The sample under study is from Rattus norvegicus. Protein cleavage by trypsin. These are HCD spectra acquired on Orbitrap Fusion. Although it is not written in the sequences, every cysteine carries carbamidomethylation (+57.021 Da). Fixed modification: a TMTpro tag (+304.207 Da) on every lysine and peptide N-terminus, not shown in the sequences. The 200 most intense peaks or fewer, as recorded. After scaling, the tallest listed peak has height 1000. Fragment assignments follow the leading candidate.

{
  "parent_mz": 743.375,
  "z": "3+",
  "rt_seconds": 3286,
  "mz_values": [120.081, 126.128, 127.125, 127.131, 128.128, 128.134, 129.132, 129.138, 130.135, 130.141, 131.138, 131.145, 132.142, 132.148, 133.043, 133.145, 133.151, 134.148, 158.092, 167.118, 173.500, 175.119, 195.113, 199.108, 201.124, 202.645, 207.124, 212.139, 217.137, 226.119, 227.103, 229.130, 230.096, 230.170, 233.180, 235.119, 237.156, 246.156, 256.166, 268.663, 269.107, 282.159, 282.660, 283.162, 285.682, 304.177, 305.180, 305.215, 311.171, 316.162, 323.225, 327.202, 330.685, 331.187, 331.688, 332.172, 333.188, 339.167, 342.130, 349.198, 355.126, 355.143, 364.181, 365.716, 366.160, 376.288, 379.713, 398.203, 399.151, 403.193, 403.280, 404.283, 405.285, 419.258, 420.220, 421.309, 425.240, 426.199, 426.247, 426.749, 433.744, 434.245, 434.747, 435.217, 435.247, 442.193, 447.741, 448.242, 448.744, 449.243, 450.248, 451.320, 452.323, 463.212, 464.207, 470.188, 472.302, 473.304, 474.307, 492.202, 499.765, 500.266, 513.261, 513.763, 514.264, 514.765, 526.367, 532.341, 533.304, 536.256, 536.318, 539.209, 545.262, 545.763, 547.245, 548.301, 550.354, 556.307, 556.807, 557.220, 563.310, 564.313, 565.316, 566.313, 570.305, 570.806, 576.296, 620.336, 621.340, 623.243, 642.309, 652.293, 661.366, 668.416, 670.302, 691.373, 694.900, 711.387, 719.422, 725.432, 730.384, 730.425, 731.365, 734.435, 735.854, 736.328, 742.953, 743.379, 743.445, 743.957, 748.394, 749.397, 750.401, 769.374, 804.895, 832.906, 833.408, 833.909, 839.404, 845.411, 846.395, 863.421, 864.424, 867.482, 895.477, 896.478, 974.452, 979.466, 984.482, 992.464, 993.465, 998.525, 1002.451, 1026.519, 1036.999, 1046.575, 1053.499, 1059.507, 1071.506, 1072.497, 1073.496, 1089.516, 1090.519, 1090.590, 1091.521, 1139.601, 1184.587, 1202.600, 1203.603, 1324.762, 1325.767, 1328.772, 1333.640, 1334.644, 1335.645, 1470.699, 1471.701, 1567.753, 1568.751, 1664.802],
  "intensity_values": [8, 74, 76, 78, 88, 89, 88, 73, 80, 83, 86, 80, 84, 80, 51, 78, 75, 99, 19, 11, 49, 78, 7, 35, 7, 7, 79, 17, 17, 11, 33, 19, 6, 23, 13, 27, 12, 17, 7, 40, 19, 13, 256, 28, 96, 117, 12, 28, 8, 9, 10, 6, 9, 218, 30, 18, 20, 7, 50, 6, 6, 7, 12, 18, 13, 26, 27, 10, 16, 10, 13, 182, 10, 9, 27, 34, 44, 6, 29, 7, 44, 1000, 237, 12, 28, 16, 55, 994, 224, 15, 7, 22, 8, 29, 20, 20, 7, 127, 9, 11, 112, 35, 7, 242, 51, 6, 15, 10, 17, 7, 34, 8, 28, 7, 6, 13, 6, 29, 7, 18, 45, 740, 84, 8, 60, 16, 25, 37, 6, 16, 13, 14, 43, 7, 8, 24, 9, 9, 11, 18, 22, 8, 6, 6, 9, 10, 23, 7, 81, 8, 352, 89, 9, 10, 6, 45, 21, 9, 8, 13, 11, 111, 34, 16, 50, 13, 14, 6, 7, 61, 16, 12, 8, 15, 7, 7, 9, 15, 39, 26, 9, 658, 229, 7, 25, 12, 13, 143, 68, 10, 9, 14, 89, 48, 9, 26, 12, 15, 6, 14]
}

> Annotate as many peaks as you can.
175.119 [y1], 246.156 [y2], 333.188 [y3], 420.220 [y4], 533.304 [y5], 620.336 [y6], 691.373 [y7], 748.394 [y8], 863.421 [y9], 992.464 [y10], 1089.516 [y11], 545.262 [y11 2+], 1202.600 [y12], 1333.640 [y13], 1470.699 [y14], 735.854 [y14 2+], 1567.753 [y15], 1664.802 [y16], 832.906 [y16 2+], 404.283 [b1], 564.313 [b2], 661.366 [b3], 895.477 [b5], 448.242 [b5 2+], 1026.519 [b6], 513.763 [b6 2+], 1139.601 [b7], 570.305 [b7 2+], 769.374 [b11 2+], 804.895 [b12 2+], 158.092 [y1-NH3], 229.130 [y2-NH3], 316.162 [y3-NH3], 403.193 [y4-NH3], 730.384 [y8-H2O], 731.365 [y8-NH3], 845.411 [y9-H2O], 846.395 [y9-NH3], 974.452 [y10-H2O], 1071.506 [y11-H2O], 536.256 [y11-H2O 2+], 1184.587 [y12-H2O], 839.404 [b13-H2O 2+], 376.288 [a1], 536.318 [a2], 867.482 [a5], 998.525 [a6], 743.379 [precursor 3+], 167.118 [internal PP-CO], 195.113 [internal PP], 199.108 [internal PE-CO], 201.124 [internal SL], 207.124 [internal PH-CO], 227.103 [internal PE], 235.119 [internal PH], 269.107 [internal HM], 332.172 [internal PPH], 342.130 [internal PED], 355.143 [internal CPP], 366.160 [internal PHM], 399.151 [internal PEDG], 463.212 [internal PPHM], 470.188 [internal PEDGA], 492.202 [internal CPPH], 557.220 [internal PEDGAS], 576.296 [internal PPHML], 133.043 [imm C(cam)], 305.215 [whole tag], 126.128 [reporter ion], 127.125 [reporter ion], 127.131 [reporter ion], 128.128 [reporter ion], 128.134 [reporter ion], 129.132 [reporter ion], 129.138 [reporter ion], 130.135 [reporter ion], 130.141 [reporter ion], 131.138 [reporter ion], 131.145 [reporter ion], 132.142 [reporter ion], 132.148 [reporter ion], 133.145 [reporter ion], 133.151 [reporter ion], 134.148 [reporter ion], 405.285 [b1 13C], 448.744 [b5 2+ 13C], 449.243 [b5 2+ 13C2], 514.264 [b6 2+ 13C], 514.765 [b6 2+ 13C2], 545.763 [y11 2+ 13C], 565.316 [b2 13C], 570.806 [b7 2+ 13C], 621.340 [y6 13C], 749.397 [y8 13C], 750.401 [y8 13C2], 833.408 [y16 2+ 13C], 833.909 [y16 2+ 13C2], 864.424 [y9 13C], 896.478 [b5 13C], 993.465 [y10 13C], 1090.519 [y11 13C], 1091.521 [y11 13C2], 1203.603 [y12 13C], 1334.644 [y13 13C], 1335.645 [y13 13C2], 1471.701 [y14 13C], 1568.751 [y15 13C]

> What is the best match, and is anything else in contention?
VCPPHMLPEDGASLSSAR
Probability correct: 0.99

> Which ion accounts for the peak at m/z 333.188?
m/z 333.188 is due to y3, that is, the last 3 residues (SAR), charge 1+.